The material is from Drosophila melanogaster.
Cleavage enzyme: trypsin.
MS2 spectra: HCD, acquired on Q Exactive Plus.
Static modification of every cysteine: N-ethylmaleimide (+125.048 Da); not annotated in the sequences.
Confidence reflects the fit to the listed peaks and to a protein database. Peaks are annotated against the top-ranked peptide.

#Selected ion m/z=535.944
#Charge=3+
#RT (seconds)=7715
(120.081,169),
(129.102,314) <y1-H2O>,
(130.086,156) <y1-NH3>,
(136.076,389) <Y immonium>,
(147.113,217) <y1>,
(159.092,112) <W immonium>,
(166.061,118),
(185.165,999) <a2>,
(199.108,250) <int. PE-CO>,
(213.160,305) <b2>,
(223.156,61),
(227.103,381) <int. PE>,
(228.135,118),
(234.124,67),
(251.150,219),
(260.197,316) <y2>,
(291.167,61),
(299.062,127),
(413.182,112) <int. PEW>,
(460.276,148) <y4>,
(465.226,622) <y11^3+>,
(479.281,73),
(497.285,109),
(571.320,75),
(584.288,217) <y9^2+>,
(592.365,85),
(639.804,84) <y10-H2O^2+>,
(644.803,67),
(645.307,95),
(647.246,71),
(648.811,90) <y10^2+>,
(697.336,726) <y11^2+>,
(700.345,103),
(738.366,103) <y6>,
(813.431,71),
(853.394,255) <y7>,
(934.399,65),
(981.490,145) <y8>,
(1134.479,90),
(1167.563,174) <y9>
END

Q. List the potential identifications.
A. IVPEWKDYDAELK - 99%